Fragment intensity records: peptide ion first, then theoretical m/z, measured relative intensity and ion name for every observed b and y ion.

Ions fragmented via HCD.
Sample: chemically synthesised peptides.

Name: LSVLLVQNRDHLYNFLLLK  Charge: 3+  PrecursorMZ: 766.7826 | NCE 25
moz:147.113 intensity:12 ann:y1+
moz:201.123 intensity:15 ann:b2+
moz:260.197 intensity:13 ann:y2+
moz:300.192 intensity:17 ann:b3+
moz:373.281 intensity:3 ann:y3+
moz:413.276 intensity:17 ann:b4+
moz:526.360 intensity:6 ann:b5+
moz:580.845 intensity:10 ann:y9++
moz:625.428 intensity:5 ann:b6+
moz:638.358 intensity:17 ann:y10++
moz:638.362 intensity:17 ann:b11++
moz:694.904 intensity:18 ann:b12++
moz:747.476 intensity:3 ann:y6+
moz:773.430 intensity:10 ann:y12++
moz:776.436 intensity:6 ann:b13++
moz:833.457 intensity:7 ann:b14++
moz:837.460 intensity:46 ann:y13++
moz:886.994 intensity:87 ann:y14++
moz:906.991 intensity:16 ann:b15++
moz:910.540 intensity:17 ann:y7+
moz:943.536 intensity:100 ann:y15++
moz:963.533 intensity:26 ann:b16++
moz:1000.078 intensity:86 ann:y16++
moz:1020.075 intensity:35 ann:b17++
moz:1023.624 intensity:10 ann:y8+
moz:1023.631 intensity:10 ann:b9+
moz:1049.612 intensity:35 ann:y17++
moz:1076.618 intensity:16 ann:b18++
moz:1093.128 intensity:36 ann:y18++
moz:1138.658 intensity:8 ann:b10+
moz:1160.683 intensity:5 ann:y9+

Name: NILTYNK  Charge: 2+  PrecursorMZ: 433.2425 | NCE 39
moz:147.113 intensity:37 ann:y1+
moz:228.134 intensity:22 ann:b2+
moz:261.156 intensity:100 ann:y2+
moz:263.137 intensity:1 ann:y4++
moz:341.218 intensity:3 ann:b3+
moz:424.219 intensity:42 ann:y3+
moz:442.266 intensity:1 ann:b4+
moz:525.267 intensity:37 ann:y4+
moz:638.351 intensity:20 ann:y5+

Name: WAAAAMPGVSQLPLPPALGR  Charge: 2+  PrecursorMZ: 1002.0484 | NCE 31
moz:175.119 intensity:4 ann:y1+
moz:232.140 intensity:7 ann:y2+
moz:258.124 intensity:13 ann:b2+
moz:329.161 intensity:19 ann:b3+
moz:345.224 intensity:1 ann:y3+
moz:400.198 intensity:14 ann:b4+
moz:471.235 intensity:17 ann:b5+
moz:513.314 intensity:4 ann:y5+
moz:602.276 intensity:14 ann:b6+
moz:610.367 intensity:44 ann:y6+
moz:701.414 intensity:10 ann:y14++
moz:766.935 intensity:3 ann:y15++
moz:820.504 intensity:50 ann:y8+
moz:855.418 intensity:3 ann:b9+
moz:933.588 intensity:9 ann:y9+
moz:1061.647 intensity:5 ann:y10+
moz:1148.679 intensity:22 ann:y11+
moz:1247.747 intensity:4 ann:y12+
moz:1304.769 intensity:7 ann:y13+
moz:1401.821 intensity:100 ann:y14+
moz:1532.862 intensity:11 ann:y15+
moz:1603.899 intensity:6 ann:y16+
moz:1674.936 intensity:2 ann:y17+

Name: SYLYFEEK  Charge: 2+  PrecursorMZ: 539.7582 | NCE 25
moz:147.113 intensity:2 ann:y1+
moz:251.103 intensity:92 ann:b2+
moz:276.155 intensity:9 ann:y2+
moz:358.169 intensity:1 ann:y5++
moz:364.187 intensity:21 ann:b3+
moz:405.198 intensity:6 ann:y3+
moz:414.711 intensity:9 ann:y6++
moz:496.242 intensity:4 ann:y7++
moz:527.250 intensity:1 ann:b4+
moz:552.266 intensity:26 ann:y4+
moz:674.318 intensity:1 ann:b5+
moz:715.330 intensity:65 ann:y5+
moz:803.361 intensity:1 ann:b6+
moz:828.414 intensity:100 ann:y6+
moz:932.404 intensity:1 ann:b7+
moz:991.477 intensity:2 ann:y7+

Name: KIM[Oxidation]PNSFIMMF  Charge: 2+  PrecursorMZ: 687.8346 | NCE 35
moz:166.086 intensity:63 ann:y1+
moz:242.186 intensity:4 ann:b2+
moz:297.127 intensity:63 ann:y2+
moz:344.178 intensity:5 ann:b6++
moz:389.222 intensity:24 ann:b3+
moz:417.713 intensity:6 ann:b7++
moz:428.167 intensity:6 ann:y3+
moz:474.255 intensity:4 ann:b8++
moz:539.775 intensity:2 ann:b9++
moz:600.317 intensity:4 ann:b5+
moz:687.349 intensity:35 ann:b6+
moz:834.418 intensity:81 ann:b7+
moz:947.502 intensity:100 ann:b8+
moz:1078.542 intensity:47 ann:b9+
moz:1209.583 intensity:4 ann:b10+

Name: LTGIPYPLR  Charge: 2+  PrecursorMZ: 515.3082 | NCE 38
moz:175.119 intensity:32 ann:y1+
moz:215.139 intensity:17 ann:b2+
moz:272.160 intensity:10 ann:b3+
moz:288.203 intensity:3 ann:y2+
moz:323.190 intensity:7 ann:y5++
moz:385.256 intensity:13 ann:y3+
moz:548.319 intensity:5 ann:y4+
moz:645.361 intensity:100 ann:b6+
moz:645.372 intensity:100 ann:y5+
moz:815.477 intensity:21 ann:y7+
moz:916.525 intensity:8 ann:y8+

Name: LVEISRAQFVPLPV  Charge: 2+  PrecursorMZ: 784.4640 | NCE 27
moz:118.086 intensity:1 ann:y1+
moz:213.160 intensity:3 ann:b2+
moz:215.139 intensity:100 ann:y2+
moz:328.223 intensity:1 ann:y3+
moz:342.202 intensity:2 ann:b3+
moz:425.276 intensity:15 ann:y4+
moz:449.261 intensity:1 ann:b8++
moz:455.286 intensity:1 ann:b4+
moz:522.795 intensity:5 ann:b9++
moz:524.344 intensity:3 ann:y5+
moz:542.318 intensity:1 ann:b5+
moz:557.324 intensity:1 ann:y10++
moz:572.330 intensity:4 ann:b10++
moz:620.856 intensity:4 ann:b11++
moz:671.413 intensity:1 ann:y6+
moz:677.398 intensity:1 ann:b12++
moz:698.420 intensity:1 ann:b6+
moz:769.457 intensity:1 ann:b7+
moz:870.508 intensity:1 ann:y8+
moz:897.515 intensity:2 ann:b8+
moz:1026.609 intensity:1 ann:y9+
moz:1044.584 intensity:5 ann:b9+
moz:1113.641 intensity:1 ann:y10+
moz:1143.652 intensity:29 ann:b10+
moz:1226.726 intensity:1 ann:y11+
moz:1240.705 intensity:1 ann:b11+
moz:1353.789 intensity:24 ann:b12+
moz:1355.768 intensity:1 ann:y12+

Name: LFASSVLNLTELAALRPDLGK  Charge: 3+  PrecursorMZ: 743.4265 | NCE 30
moz:147.113 intensity:2 ann:y1+
moz:159.113 intensity:1 ann:y3++
moz:204.134 intensity:4 ann:y2+
moz:261.160 intensity:72 ann:b2+
moz:317.218 intensity:14 ann:y3+
moz:332.197 intensity:21 ann:b3+
moz:419.229 intensity:5 ann:b4+
moz:506.261 intensity:3 ann:b5+
moz:527.324 intensity:3 ann:y10++
moz:529.298 intensity:14 ann:y5+
moz:591.846 intensity:1 ann:y11++
moz:605.329 intensity:3 ann:b6+
moz:642.370 intensity:12 ann:y12++
moz:685.399 intensity:15 ann:y6+
moz:698.912 intensity:7 ann:y13++
moz:755.933 intensity:29 ann:y14++
moz:798.483 intensity:7 ann:y7+
moz:812.475 intensity:54 ann:y15++
moz:832.456 intensity:2 ann:b8+
moz:862.009 intensity:20 ann:y16++
moz:869.520 intensity:16 ann:y8+
moz:905.525 intensity:29 ann:y17++
moz:940.557 intensity:22 ann:y9+
moz:949.041 intensity:53 ann:y18++
moz:984.560 intensity:100 ann:y19++
moz:1053.641 intensity:10 ann:y10+
moz:1058.094 intensity:12 ann:y20++
moz:1182.684 intensity:8 ann:y11+
moz:1283.732 intensity:17 ann:y12+
moz:1396.816 intensity:4 ann:y13+
moz:1510.859 intensity:5 ann:y14+
moz:1623.943 intensity:2 ann:y15+

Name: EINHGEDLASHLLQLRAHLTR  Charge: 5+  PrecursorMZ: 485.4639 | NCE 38
moz:175.119 intensity:26 ann:y1+
moz:195.129 intensity:1 ann:y3++
moz:243.134 intensity:1 ann:b2+
moz:263.658 intensity:2 ann:y4++
moz:276.132 intensity:1 ann:b5++
moz:276.167 intensity:11 ann:y2+
moz:299.177 intensity:1 ann:y5++
moz:369.896 intensity:1 ann:y9+++
moz:377.228 intensity:2 ann:y6++
moz:389.251 intensity:8 ann:y3+
moz:407.591 intensity:1 ann:y10+++
moz:433.770 intensity:8 ann:y7++
moz:453.277 intensity:43 ann:y11+++
moz:482.288 intensity:18 ann:y12+++
moz:497.799 intensity:23 ann:y8++
moz:505.967 intensity:15 ann:y13+++
moz:526.310 intensity:4 ann:y4+
moz:543.662 intensity:4 ann:y14+++
moz:551.257 intensity:1 ann:b5+
moz:554.341 intensity:85 ann:y9++
moz:582.004 intensity:2 ann:y15+++
moz:597.347 intensity:8 ann:y5+
moz:610.883 intensity:100 ann:y10++
moz:644.025 intensity:2 ann:y17+++
moz:679.412 intensity:21 ann:y11++
moz:689.712 intensity:1 ann:y18+++
moz:722.928 intensity:23 ann:y12++
moz:758.447 intensity:15 ann:y13++
moz:795.327 intensity:1 ann:b7+
moz:814.989 intensity:2 ann:y14++
moz:872.502 intensity:2 ann:y15++
moz:965.534 intensity:1 ann:y17++